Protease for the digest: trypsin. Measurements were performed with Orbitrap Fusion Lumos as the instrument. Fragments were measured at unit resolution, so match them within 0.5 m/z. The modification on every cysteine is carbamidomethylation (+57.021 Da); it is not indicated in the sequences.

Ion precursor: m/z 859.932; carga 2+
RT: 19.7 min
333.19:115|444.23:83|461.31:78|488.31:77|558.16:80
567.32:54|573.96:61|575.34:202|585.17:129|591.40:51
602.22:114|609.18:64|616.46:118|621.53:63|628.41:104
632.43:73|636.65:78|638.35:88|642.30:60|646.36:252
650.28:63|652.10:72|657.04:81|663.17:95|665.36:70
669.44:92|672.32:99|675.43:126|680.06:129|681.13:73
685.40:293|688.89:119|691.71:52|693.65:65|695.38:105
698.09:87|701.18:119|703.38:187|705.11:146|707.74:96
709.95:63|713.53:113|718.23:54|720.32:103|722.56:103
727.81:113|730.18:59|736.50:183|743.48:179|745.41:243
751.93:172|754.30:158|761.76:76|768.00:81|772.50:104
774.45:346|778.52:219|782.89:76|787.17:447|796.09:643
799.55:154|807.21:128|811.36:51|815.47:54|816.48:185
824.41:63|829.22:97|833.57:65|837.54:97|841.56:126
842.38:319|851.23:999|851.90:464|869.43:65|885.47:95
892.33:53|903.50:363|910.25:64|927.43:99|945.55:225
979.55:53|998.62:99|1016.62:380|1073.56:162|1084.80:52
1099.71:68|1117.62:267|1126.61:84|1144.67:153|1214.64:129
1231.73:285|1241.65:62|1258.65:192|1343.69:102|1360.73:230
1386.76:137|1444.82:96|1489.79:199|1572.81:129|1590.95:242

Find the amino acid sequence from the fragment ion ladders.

The precursor has m/z 859.932 and charge 2+, which gives a neutral mass of 1717.849 Da.

Start at 19.018 (water plus a proton) and follow the y series from the C-terminus:
y ion 333.19: +314.17 = a gap, perhaps K/Q + W
y ion 461.31: +128.12 = K/Q
y ion 575.34: +114.03 = N
y ion 646.36: +71.02 = A
y ion 774.45: +128.09 = K/Q
y ion 903.50: +129.05 = E
y ion 1016.62: +113.12 = L/I
y ion 1117.62: +101.00 = T
y ion 1231.73: +114.11 = N
y ion 1360.73: +129.00 = E
y ion 1489.79: +129.06 = E
y ion 1590.95: +101.16 = T
Between the last y ion and the whole peptide (MH+): 127.91 = K/Q

Starting from a proton (1.007), the b series reads from the N-terminus:
b ion 488.31: +487.30 = a gap (residues unknown)
b ion 602.22: +113.91 = N
b ion 703.38: +101.16 = T
b ion 816.48: +113.10 = L/I
b ion 945.55: +129.07 = E
b ion 1073.56: +128.01 = K/Q
b ion 1144.67: +71.11 = A
b ion 1258.65: +113.98 = N
b ion 1386.76: +128.11 = K/Q
b ion 1572.81: +186.05 = a gap, perhaps W, or A + D, or E + G, or S + V
The last b ion falls 128.04 short of MH+ minus water, which corresponds to K/Q

These steps get as far as (K/Q)TEENTLE(K/Q)AN(K/Q){186.05}(K/Q), leaving the gaps open. L is written for L/I.

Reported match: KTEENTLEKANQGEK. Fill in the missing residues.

- GE: calculated 186.064, observed 186.05
The whole peptide comes to 1717.848 Da, against 1717.849 measured.

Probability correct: 99%
Labelled peaks: y3 333.19, y4-NH3 444.23, y4 461.31, b4 488.31, y5 575.34, b5 602.22, y11++ 616.46, y6-H2O 628.41, y6 646.36, a6 675.43, b6-H2O 685.40, b6 703.38, b13++ 722.56, y13++ 745.41, y7 774.45, b14++ or y14-H2O++ 787.17, y14++ 796.09, b7 816.48, prec-H2O++ 851.23, prec-NH3++ 851.90, y8-H2O 885.47, y8 903.50, b8-H2O 927.43, b8 945.55, y9-H2O 998.62, y9 1016.62, b9 1073.56, y10-H2O 1099.71, y10 1117.62, b10-H2O 1126.61, b10 1144.67, y11-NH3 1214.64, y11 1231.73, b11-NH3 1241.65, b11 1258.65, y12-NH3 1343.69, y12 1360.73, b12 1386.76, y13 1489.79, b14 1572.81, y14 1590.95